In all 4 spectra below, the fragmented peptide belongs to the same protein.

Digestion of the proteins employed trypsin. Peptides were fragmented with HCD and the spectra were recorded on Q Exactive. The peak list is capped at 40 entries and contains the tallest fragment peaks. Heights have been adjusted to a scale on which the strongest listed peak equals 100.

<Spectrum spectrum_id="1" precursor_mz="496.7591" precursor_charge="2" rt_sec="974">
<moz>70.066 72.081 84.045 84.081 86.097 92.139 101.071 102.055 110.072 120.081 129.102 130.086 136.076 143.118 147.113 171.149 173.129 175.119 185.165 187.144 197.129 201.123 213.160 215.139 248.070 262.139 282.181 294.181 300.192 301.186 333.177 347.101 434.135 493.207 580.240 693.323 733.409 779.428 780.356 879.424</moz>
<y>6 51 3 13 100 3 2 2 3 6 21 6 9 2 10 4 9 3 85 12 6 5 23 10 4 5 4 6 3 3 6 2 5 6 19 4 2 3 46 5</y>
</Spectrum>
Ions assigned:
* 147.113 = y1 +K
* 262.139 = y2 +D
* 333.177 = y3 +A
* 493.207 = y4 +C(cam)
* 580.240 = y5 +S
* 693.323 = y6 +I
* 780.356 = y7 +S
* 879.424 = y8 +V
* 213.160 = b2 +LV
* 300.192 = b3 +S
* 129.102 = y1-H2O
* 130.086 = y1-NH3
* 282.181 = b3-H2O
* 185.165 = a2
* 173.129 = int. SI-CO
* 201.123 = int. SI
* 248.070 = int. SC(cam)
* 347.101 = int. C(cam)AD
* 434.135 = int. SC(cam)AD
* 72.081 = imm. V
* 84.081 = imm. K-NH3
* 86.097 = imm. L/I
Candidates:
- LVSISC(cam)ADK (very strong, 99%)

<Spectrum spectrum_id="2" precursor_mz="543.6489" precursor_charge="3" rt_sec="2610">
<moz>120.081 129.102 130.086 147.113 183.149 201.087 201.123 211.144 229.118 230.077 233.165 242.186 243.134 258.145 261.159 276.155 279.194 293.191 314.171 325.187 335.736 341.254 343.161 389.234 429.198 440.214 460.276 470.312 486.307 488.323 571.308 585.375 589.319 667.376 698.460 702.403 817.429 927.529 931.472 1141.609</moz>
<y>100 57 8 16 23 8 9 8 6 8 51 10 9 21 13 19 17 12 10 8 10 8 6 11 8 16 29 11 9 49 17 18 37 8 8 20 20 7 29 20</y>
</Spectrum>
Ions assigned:
* 147.113 = y1 +K
* 276.155 = y2 +E
* 460.276 = y4 +AL
* 589.319 = y5 +E
* 702.403 = y6 +L
* 817.429 = y7 +D
* 931.472 = y8 +N
* 1141.609 = y10 +PI
* 571.308 = y10++
* 261.159 = b2 +FL
* 488.323 = b4 +KV
* 585.375 = b5 +P
* 293.191 = b5++
* 698.460 = b6 +I
* 927.529 = b8 +ND
* 129.102 = y1-H2O
* 130.086 = y1-NH3
* 258.145 = y2-H2O
* 470.312 = b4-H2O
* 233.165 = a2
* 183.149 = int. PI-CO
* 201.087 = int. EA
* 201.123 = int. DL-CO
* 211.144 = int. PI
* 229.118 = int. DL
* 230.077 = int. ND
* 242.186 = int. LK
* 243.134 = int. LE
* 314.171 = int. LEA
* 325.187 = int. PIN
* 341.254 = int. LKV
* 343.161 = int. IND
* 429.198 = int. DLEA
* 440.214 = int. PIND
* 120.081 = imm. F
Candidates:
- FLKVPINDLEALEK (very strong, 99%)

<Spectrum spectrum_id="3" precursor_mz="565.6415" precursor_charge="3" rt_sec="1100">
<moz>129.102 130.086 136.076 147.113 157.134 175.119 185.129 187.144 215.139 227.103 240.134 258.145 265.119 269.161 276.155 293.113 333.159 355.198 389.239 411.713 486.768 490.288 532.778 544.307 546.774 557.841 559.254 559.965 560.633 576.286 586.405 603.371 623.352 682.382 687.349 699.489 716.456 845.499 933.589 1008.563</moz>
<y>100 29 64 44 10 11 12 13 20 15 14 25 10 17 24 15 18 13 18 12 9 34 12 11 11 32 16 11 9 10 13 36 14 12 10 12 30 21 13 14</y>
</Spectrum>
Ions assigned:
* 147.113 = y1 +K
* 276.155 = y2 +E
* 389.239 = y3 +L
* 490.288 = y4 +T
* 603.371 = y5 +I
* 716.456 = y6 +I
* 845.499 = y7 +E
* 1008.563 = y8 +Y
* 333.159 = b3 +KGM(ox)
* 559.254 = b5 +PE
* 687.349 = b6 +K
* 546.774 = b9++ +YEI
* 129.102 = y1-H2O
* 130.086 = y1-NH3
* 258.145 = y2-H2O
* 269.161 = b3-CH4SO
* 623.352 = b6-CH4SO
* 544.307 = precursor-CH4SO+++
* 559.965 = precursor-NH3+++
* 187.144 = int. IT-CO
* 215.139 = int. IT
* 227.103 = int. PE
* 265.119 = int. YE-CO
* 293.113 = int. YE
* 355.198 = int. PEK
* 136.076 = imm. Y
Candidates:
- KGM(ox)PEKYEIITLEK (very strong, 99%)

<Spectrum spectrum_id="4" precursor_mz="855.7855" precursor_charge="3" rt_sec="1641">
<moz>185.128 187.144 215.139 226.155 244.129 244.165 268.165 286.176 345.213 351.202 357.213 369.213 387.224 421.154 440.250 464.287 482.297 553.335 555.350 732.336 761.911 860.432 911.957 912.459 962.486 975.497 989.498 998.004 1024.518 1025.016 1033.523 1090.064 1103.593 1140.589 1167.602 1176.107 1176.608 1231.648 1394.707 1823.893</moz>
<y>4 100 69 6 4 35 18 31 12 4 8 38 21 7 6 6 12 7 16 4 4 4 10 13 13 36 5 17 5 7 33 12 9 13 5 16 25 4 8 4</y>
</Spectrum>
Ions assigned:
* 244.165 = y2 +PK
* 345.213 = y3 +T
* 555.350 = y5 +PL
* 975.497 = y8 +PYC(cam)
* 1103.593 = y9 +K
* 1231.648 = y10 +Q
* 1394.707 = y11 +Y
* 761.911 = y12++ +K
* 911.957 = y15++ +GQD
* 962.486 = y16++ +T
* 998.004 = y17++ +A
* 1033.523 = y18++ +A
* 1090.064 = y19++ +I
* 1140.589 = y20++ +T
* 1176.107 = y21++ +A
* 215.139 = b2 +TL
* 286.176 = b3 +A
* 387.224 = b4 +T
* 226.155 = y2-H2O
* 860.432 = y7-H2O
* 989.498 = y17-NH3++
* 1024.518 = y18-H2O++
* 1025.016 = y18-NH3++
* 1167.602 = y21-NH3++
* 268.165 = b3-H2O
* 369.213 = b4-H2O
* 482.297 = b5-H2O
* 553.335 = b6-H2O
* 187.144 = a2
* 185.128 = int. LA
* 244.129 = int. DK
* 357.213 = int. ATIA
* 421.154 = int. PYC(cam)
* 732.336 = int. PYC(cam)PLT
* 912.459 = y15++ M+1
* 1176.608 = y21++ M+1
Candidates:
- TLATIAATGQDKYQKPYC(cam)PLTPK (very strong, 99%)

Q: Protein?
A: Acetylornithine aminotransferase (argD, A3DGK8, Acetivibrio thermocellus).

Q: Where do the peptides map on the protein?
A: LVSISCADK (91-99), KGMPEKYEIITLEK (124-137), TLATIAATGQDKYQKPYCPLTPK (143-165), FLKVPINDLEALEK (166-179).

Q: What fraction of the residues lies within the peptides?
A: They cover 60 of 400 residues (15%).